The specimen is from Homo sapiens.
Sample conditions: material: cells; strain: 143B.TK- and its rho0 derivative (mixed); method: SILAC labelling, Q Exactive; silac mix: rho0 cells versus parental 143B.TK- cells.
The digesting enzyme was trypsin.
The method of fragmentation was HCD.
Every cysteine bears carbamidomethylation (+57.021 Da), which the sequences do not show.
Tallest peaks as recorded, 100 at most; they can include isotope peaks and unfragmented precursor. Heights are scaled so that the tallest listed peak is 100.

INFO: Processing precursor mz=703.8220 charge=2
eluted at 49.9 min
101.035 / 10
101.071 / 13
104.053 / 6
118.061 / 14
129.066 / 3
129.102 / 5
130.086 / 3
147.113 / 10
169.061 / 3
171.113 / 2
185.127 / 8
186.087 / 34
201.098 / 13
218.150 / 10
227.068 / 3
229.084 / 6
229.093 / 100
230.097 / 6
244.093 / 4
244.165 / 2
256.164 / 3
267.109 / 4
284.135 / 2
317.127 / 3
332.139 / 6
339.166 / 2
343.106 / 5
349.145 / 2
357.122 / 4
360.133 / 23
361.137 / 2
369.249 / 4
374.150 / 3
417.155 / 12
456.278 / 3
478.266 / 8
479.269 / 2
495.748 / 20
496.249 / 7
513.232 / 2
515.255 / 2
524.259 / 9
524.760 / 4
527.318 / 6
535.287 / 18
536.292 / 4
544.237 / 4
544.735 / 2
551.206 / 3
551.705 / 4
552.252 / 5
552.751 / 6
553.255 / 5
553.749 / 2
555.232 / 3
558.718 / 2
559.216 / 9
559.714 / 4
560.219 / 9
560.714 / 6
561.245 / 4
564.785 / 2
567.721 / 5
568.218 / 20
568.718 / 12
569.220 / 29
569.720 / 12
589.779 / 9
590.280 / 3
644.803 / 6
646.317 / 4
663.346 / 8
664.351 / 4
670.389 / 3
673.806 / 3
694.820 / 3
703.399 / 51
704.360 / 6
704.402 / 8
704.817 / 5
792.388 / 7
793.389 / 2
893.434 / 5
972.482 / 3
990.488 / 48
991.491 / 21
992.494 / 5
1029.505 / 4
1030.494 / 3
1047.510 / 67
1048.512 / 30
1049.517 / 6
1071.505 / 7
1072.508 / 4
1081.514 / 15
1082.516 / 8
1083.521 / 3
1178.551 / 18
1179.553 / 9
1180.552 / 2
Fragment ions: 101.035 b1 | 101.071 immonium Q | 104.053 immonium M | 129.102 y1-H2O | 130.086 y1-NH3 | 147.113 y1 | 186.087 int QG | 201.098 a2 | 218.150 y2 | 229.093 b2 | 230.097 b2 13C | 317.127 int QMG | 332.139 a3 | 343.106 b3-NH3 | 360.133 b3 | 361.137 b3 13C | 417.155 b4 | 478.266 y4 | 479.269 y4 13C | 495.748 y9^2 | 496.249 y9^2 13C | 513.232 int PTEQG | 515.255 y10-H2O^2 | 524.259 y10^2 | 524.760 y10^2 13C | 535.287 y5 | 536.292 y5 13C | 589.779 y11^2 | 590.280 y11^2 13C | 644.803 y12-H2O^2 | 646.317 y6-NH3 | 663.346 y6 | 664.351 y6 13C | 694.820 precursor-H2O^2 | 792.388 y7 | 793.389 y7 13C | 893.434 y8 | 972.482 y9-H2O | 990.488 y9 | 991.491 y9 13C | 992.494 y9 13C2 | 1029.505 y10-H2O | 1047.510 y10 | 1048.512 y10 13C | 1049.517 y10 13C2 | 1178.551 y11 | 1179.553 y11 13C | 1180.552 y11 13C2
Call: [+43.0058]-GQMGPTEQGPYAK
Confidence: 99%
Elemental formula: C59H91N17O21S
Calculated monoisotopic mass: 1405.6296 Da
Precursor error: -0.1 ppm
Protein's organism: Homo sapiens
Precursor neutral mass: 1405.629 Da